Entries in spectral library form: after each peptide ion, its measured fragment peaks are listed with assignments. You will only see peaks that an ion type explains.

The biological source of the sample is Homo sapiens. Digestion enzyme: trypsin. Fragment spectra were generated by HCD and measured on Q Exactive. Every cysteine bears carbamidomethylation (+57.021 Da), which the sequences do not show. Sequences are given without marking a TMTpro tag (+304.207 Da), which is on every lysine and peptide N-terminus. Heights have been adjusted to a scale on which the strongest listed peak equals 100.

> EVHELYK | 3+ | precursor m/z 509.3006
productMz: 102.055; ab: 5; label: imm E / productMz: 110.072; ab: 100; label: imm H / productMz: 136.076; ab: 7; label: imm Y / productMz: 209.139; ab: 1; label: VH-28 internal / productMz: 237.135; ab: 3; label: VH internal / productMz: 239.114; ab: 2; label: HE-28 internal / productMz: 249.099; ab: 2; label: HE-18 internal / productMz: 267.109; ab: 4; label: HE internal / productMz: 305.214; ab: 4; label: intact tag / productMz: 335.696; ab: 27; label: b3^2
productMz: 366.177; ab: 2; label: VHE internal / productMz: 400.217; ab: 13; label: b4^2 / productMz: 406.262; ab: 6; label: a1 / productMz: 434.257; ab: 48; label: b1 / productMz: 451.320; ab: 19; label: y1 / productMz: 456.759; ab: 2; label: b5^2 / productMz: 505.331; ab: 12; label: a2 / productMz: 533.325; ab: 65; label: b2 / productMz: 614.383; ab: 22; label: y2 / productMz: 642.389; ab: 3; label: a3
productMz: 670.384; ab: 6; label: b3 / productMz: 727.467; ab: 8; label: y3 / productMz: 771.432; ab: 1; label: a4 / productMz: 799.426; ab: 4; label: b4 / productMz: 838.499; ab: 1; label: y4-18 / productMz: 856.510; ab: 4; label: y4
Assignment confidence: confident, 99%

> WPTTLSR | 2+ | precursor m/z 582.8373
productMz: 112.087; ab: 21; label: imm R-17 / productMz: 158.092; ab: 37; label: y1-17 / productMz: 159.092; ab: 31; label: imm W / productMz: 175.119; ab: 100; label: y1 / productMz: 245.124; ab: 40; label: y2-17 / productMz: 262.151; ab: 16; label: y2 / productMz: 282.145; ab: 53; label: PTT-18 internal / productMz: 300.155; ab: 31; label: PTT internal / productMz: 305.214; ab: 52; label: intact tag / productMz: 358.208; ab: 12; label: y3-17
productMz: 375.235; ab: 16; label: y3 / productMz: 413.239; ab: 22; label: PTTL internal / productMz: 463.299; ab: 56; label: a1 / productMz: 476.282; ab: 15; label: y4 / productMz: 491.294; ab: 86; label: b1 / productMz: 500.270; ab: 11; label: PTTLS internal / productMz: 656.373; ab: 11; label: y6-18 / productMz: 657.356; ab: 46; label: y6-17 / productMz: 674.383; ab: 91; label: y6 / productMz: 689.394; ab: 12; label: b3
productMz: 772.432; ab: 12; label: b4-18 / productMz: 790.442; ab: 15; label: b4
Assignment confidence: confident, 99%

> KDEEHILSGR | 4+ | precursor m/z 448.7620
productMz: 102.056; ab: 6; label: imm E / productMz: 110.072; ab: 100; label: imm H / productMz: 112.088; ab: 6; label: imm R-17 / productMz: 145.061; ab: 2; label: SG internal / productMz: 157.109; ab: 2; label: y1-18 / productMz: 158.093; ab: 17; label: y1-17 / productMz: 175.120; ab: 17; label: y1 / productMz: 199.181; ab: 5; label: IL-28 internal / productMz: 215.115; ab: 10; label: y2-17 / productMz: 223.156; ab: 6; label: HI-28 internal
productMz: 227.176; ab: 2; label: IL internal / productMz: 232.141; ab: 7; label: y2 / productMz: 249.099; ab: 5; label: EH-18 internal / productMz: 251.151; ab: 4; label: HI internal / productMz: 267.109; ab: 6; label: EH internal / productMz: 302.147; ab: 12; label: y3-17 / productMz: 305.216; ab: 5; label: intact tag / productMz: 319.173; ab: 21; label: y3 / productMz: 341.705; ab: 3; label: y6^2 / productMz: 369.263; ab: 3; label: b1^2
productMz: 397.222; ab: 3; label: y7-18^2 / productMz: 414.248; ab: 2; label: y4-18 / productMz: 415.230; ab: 7; label: y4-17 / productMz: 426.777; ab: 15; label: b2^2 / productMz: 432.258; ab: 64; label: y4 / productMz: 491.299; ab: 13; label: b3^2 / productMz: 545.343; ab: 38; label: y5 / productMz: 555.820; ab: 38; label: b4^2 / productMz: 624.350; ab: 6; label: b5^2 / productMz: 682.403; ab: 9; label: y6
productMz: 811.445; ab: 3; label: y7 / productMz: 940.486; ab: 3; label: y8 / productMz: 1055.514; ab: 6; label: y9
Assignment confidence: confident, 99%